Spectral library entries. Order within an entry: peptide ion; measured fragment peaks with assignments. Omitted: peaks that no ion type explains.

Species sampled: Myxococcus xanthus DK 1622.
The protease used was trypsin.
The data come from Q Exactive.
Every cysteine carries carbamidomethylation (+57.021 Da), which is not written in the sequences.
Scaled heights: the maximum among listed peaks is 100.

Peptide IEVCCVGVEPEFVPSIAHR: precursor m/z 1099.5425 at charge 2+
175.119 -- 16 = y1
215.139 -- 5 = a2
243.134 -- 21 = b2
260.106 -- 7 = internal VC
312.178 -- 8 = y2
321.068 -- 9 = internal CC
342.202 -- 11 = b3
383.216 -- 14 = y3
389.148 -- 4 = internal EVC
420.137 -- 17 = internal VCC
477.158 -- 5 = internal CCVG
502.233 -- 7 = b4
662.264 -- 11 = b5
680.384 -- 74 = y6
733.336 -- 6 = a6
761.330 -- 8 = b6
779.451 -- 11 = y7
818.351 -- 9 = b7
917.420 -- 7 = b8
926.521 -- 10 = y8
1046.461 -- 6 = b9
1152.615 -- 100 = y10
1263.652 -- 8 = y11-H2O
1281.659 -- 51 = y11
1380.731 -- 12 = y12
1437.748 -- 66 = y13
1536.816 -- 15 = y14
1696.849 -- 10 = y15
1856.890 -- 3 = y16
Match confidence: almost certain

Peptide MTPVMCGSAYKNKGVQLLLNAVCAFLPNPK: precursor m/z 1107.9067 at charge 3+
233.096 -- 15 = b2
244.166 -- 45 = y2
285.156 -- 5 = internal GVQ
312.138 -- 16 = b3-H2O
328.169 -- 17 = internal PVM
330.147 -- 6 = b3
358.209 -- 6 = y3
401.222 -- 11 = a4
429.217 -- 21 = b4
438.234 -- 12 = y4-NH3
455.262 -- 100 = y4
488.200 -- 9 = internal PVMC
542.246 -- 6 = b5-H2O
560.257 -- 10 = b5
568.346 -- 22 = y5
702.276 -- 5 = b6-H2O
715.414 -- 14 = y6
720.283 -- 5 = b6
786.452 -- 15 = y7
946.482 -- 52 = y8
990.001 -- 5 = b18^2+
1030.547 -- 19 = y28^3+
1045.550 -- 43 = y9
1116.588 -- 33 = y10
1139.084 -- 6 = b21^2+
1188.610 -- 5 = b22^2+
1230.631 -- 70 = y11
1301.720 -- 12 = y24^2+
1343.715 -- 50 = y12
1381.734 -- 17 = y25^2+
1438.727 -- 7 = y26-NH3^2+
1447.253 -- 15 = y26^2+
1456.799 -- 26 = y13
1545.315 -- 13 = y28^2+
1569.881 -- 14 = y14
1697.948 -- 9 = y15
1854.034 -- 7 = y17
Match confidence: almost certain

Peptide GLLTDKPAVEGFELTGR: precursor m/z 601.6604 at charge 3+
143.118 -- 100 = a2
158.092 -- 8 = y1-NH3
159.077 -- 6 = internal TG
169.097 -- 18 = internal PA
171.113 -- 52 = b2
175.119 -- 26 = y1
215.139 -- 17 = internal LT
232.141 -- 31 = y2
244.129 -- 23 = internal DK
268.167 -- 20 = internal PAV
333.188 -- 32 = y3
446.273 -- 49 = y4
575.313 -- 53 = y5
588.305 -- 6 = y11^2+
652.350 -- 15 = y12^2+
722.384 -- 20 = y6
760.388 -- 15 = y14^2+
779.406 -- 68 = y7
796.457 -- 9 = b8
816.934 -- 9 = y15^2+
908.446 -- 34 = y8
1007.508 -- 9 = y9
1175.607 -- 85 = y11
Match confidence: almost certain

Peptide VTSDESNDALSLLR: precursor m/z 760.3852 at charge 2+
161.092 -- 8 = internal TS-CO
171.076 -- 9 = internal TS-H2O
173.129 -- 87 = a2
175.072 -- 7 = internal SD-CO
175.119 -- 41 = y1
183.113 -- 30 = b2-H2O
189.087 -- 10 = internal TS
199.071 -- 5 = internal ES-H2O
201.123 -- 66 = b2
203.066 -- 28 = internal SD
217.082 -- 8 = internal ES
270.145 -- 18 = b3-H2O
286.104 -- 11 = internal TSD-H2O
288.203 -- 26 = y2
304.114 -- 15 = internal TSD
314.099 -- 9 = internal SDE-H2O
332.108 -- 21 = internal SDE
385.172 -- 7 = b4-H2O
401.287 -- 17 = y3
403.184 -- 12 = b4
419.140 -- 5 = internal SDES
433.156 -- 14 = internal TSDE
488.319 -- 68 = y4
514.216 -- 5 = b5-H2O
532.224 -- 5 = b5
601.404 -- 35 = y5
672.440 -- 56 = y6
787.467 -- 37 = y7
901.510 -- 51 = y8
970.531 -- 4 = y9-H2O
971.514 -- 7 = y9-NH3
988.543 -- 93 = y9
1099.574 -- 12 = y10-H2O
1100.555 -- 6 = y10-NH3
1117.587 -- 39 = y10
1232.613 -- 39 = y11
1301.640 -- 7 = y12-H2O
1302.624 -- 7 = y12-NH3
1319.645 -- 100 = y12
1420.686 -- 13 = y13
Match confidence: almost certain

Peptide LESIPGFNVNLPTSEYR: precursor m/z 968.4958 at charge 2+
136.076 -- 3 = immonium Y
155.081 -- 6 = internal PG
173.129 -- 9 = internal SI-CO
175.119 -- 8 = y1
183.113 -- 1 = internal SI-H2O
201.123 -- 2 = internal SI
215.139 -- 9 = a2
217.081 -- 3 = internal ES
243.134 -- 31 = b2
302.150 -- 4 = internal PGF
312.155 -- 45 = b3-H2O
330.166 -- 39 = b3
338.182 -- 7 = y2
416.194 -- 9 = internal PGFN
425.240 -- 8 = b4-H2O
515.262 -- 10 = internal PGFNV
554.256 -- 2 = y4
629.309 -- 4 = internal PGFNVN
735.333 -- 1 = y6-NH3
738.862 -- 4 = y13-NH3^2+
747.372 -- 35 = y13^2+
752.357 -- 42 = y6
865.440 -- 11 = y7
979.483 -- 25 = y8
1078.554 -- 8 = y9
1192.595 -- 14 = y10
1396.693 -- 9 = y12
1476.717 -- 4 = y13-NH3
1493.738 -- 100 = y13
Match confidence: almost certain